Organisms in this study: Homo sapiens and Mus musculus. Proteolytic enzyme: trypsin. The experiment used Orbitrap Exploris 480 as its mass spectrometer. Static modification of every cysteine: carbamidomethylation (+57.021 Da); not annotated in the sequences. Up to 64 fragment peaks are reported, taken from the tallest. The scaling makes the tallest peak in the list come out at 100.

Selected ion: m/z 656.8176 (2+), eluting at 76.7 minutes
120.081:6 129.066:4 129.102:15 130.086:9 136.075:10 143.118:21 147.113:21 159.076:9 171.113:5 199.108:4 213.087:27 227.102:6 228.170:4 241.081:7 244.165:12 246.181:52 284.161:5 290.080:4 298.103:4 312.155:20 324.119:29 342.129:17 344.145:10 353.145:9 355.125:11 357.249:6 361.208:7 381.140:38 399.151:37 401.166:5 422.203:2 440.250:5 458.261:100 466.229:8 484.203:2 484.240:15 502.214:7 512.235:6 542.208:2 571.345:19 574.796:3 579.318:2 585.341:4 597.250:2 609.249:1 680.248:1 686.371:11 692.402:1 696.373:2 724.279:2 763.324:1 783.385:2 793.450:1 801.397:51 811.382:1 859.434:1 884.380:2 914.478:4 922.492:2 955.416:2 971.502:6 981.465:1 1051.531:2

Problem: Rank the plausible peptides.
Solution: [Gln->pyro-Glu]-QETGIDDIPDVK
Assignment confidence: almost certain

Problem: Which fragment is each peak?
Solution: y1-H2O = 129.10, y1-NH3 = 130.09, int. GI-CO = 143.12, y1 = 147.11, int. TG = 159.08, int. GI = 171.11, a2 = 213.09, y2-H2O = 228.17, b2 = 241.08, y2 = 246.18, int. PDV = 312.16, b3-H2O = 324.12, b3 = 342.13, int. IDD = 344.15, y3 = 361.21, b4-H2O = 381.14, b4 = 399.15, int. GIDD = 401.17, y4-H2O = 440.25, y4 = 458.26, a5 = 484.24, b5 = 512.24, y5 = 571.35, b6-H2O = 609.25, y6 = 686.37, b7-H2O = 724.28, y7-H2O = 783.39, y7 = 801.40, y8 = 914.48, y9 = 971.50

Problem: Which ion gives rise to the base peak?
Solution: m/z 458.261, ion y4, the last 4 residues (PDVK), charge 1+.

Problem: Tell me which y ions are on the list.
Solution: y1, y2, y3, y4, y5, y6, y7, y8 and y9.